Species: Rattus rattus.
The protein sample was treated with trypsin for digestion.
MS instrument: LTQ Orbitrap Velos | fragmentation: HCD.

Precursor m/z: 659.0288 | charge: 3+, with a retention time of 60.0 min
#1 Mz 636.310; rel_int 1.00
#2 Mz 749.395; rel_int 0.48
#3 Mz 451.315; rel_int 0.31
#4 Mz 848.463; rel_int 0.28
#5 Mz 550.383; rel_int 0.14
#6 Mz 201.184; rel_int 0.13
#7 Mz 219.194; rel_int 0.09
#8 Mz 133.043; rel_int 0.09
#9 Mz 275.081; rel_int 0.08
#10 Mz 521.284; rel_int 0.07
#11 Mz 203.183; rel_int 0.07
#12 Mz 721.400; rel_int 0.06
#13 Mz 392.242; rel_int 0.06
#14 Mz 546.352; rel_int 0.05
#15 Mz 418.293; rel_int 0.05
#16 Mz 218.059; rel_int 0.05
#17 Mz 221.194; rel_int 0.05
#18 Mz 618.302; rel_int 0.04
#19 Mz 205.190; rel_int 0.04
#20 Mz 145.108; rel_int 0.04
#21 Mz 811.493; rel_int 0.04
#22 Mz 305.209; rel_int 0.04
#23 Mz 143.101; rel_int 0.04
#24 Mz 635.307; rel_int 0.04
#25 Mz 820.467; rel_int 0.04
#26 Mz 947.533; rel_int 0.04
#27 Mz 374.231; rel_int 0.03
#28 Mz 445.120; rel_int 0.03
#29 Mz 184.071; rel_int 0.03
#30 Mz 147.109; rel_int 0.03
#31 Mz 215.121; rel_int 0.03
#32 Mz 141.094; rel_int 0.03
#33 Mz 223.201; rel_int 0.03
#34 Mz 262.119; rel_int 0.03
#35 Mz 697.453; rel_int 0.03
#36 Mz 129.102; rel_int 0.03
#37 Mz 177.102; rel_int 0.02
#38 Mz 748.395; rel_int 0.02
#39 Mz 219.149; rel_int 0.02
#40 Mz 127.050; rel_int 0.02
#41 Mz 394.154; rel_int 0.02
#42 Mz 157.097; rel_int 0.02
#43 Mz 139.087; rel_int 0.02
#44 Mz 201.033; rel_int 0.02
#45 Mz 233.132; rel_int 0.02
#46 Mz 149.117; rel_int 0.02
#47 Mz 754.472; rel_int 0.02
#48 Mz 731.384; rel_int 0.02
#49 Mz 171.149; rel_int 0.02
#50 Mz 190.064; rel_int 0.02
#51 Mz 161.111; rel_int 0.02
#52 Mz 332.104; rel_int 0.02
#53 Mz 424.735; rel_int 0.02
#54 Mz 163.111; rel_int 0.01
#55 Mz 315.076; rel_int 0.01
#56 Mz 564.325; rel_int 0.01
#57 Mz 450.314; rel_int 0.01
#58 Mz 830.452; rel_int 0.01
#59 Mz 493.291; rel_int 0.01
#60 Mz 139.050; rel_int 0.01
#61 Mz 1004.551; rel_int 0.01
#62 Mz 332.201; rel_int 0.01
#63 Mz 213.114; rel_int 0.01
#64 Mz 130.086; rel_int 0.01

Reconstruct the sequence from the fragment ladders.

The precursor ion (m/z 659.0288, charge 3+) has a neutral mass of 1974.065 Da.

y series, C-terminal residue first, counted from water plus a proton (19.018):
y1 451.315: +432.297 = K(+304.21)
y2 550.383: +99.068 = V
y3 697.453: +147.070 = F
y4 754.472: +57.019 = G
y5 811.493: +57.021 = G
Remainder from the last y ion to MH+: 1163.58 = a gap (residues unknown)

b series, N-terminal end first, starting from the mass of a proton (1.007):
b1 392.242: +391.235 = S with the terminal +304.21
b2 521.284: +129.042 = E
b3 636.310: +115.026 = D
b4 749.395: +113.085 = L/I
b5 848.463: +99.068 = V
b6 947.533: +99.070 = V
b7 1004.551: +57.018 = G

Given the precursor mass, the b ion at 1004.551 and the y ion at 811.493 break bonds that are 160.04 apart: C(+57.02)

Matched peptide: (+304.21)-SEDIVVGC(+57.02)GGFVK(+304.21). Calculated mass: 1974.071 Da. These steps cannot tell L from I.

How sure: 99%
Peak annotations: 451.315: y_1; 550.383: y_2; 697.453: y_3; 754.472: y_4; 811.493: y_5; 392.242: b_1; 521.284: b_2; 636.310: b_3; 749.395: b_4; 848.463: b_5; 947.533: b_6; 1004.551: b_7; 618.302: b_3-H2O; 731.384: b_4-H2O; 830.452: b_5-H2O; 493.291: a_2; 721.400: a_4; 820.467: a_5; 129.102: VG-CO internal; 157.097: VG internal; 190.064: GC(+57.02)-CO internal; 218.059: GC(+57.02) internal; 262.119: GGF internal; 275.081: GC(+57.02)G internal; 332.104: GC(+57.02)GG internal; 133.043: C(cam) immonium; 305.209: tag ion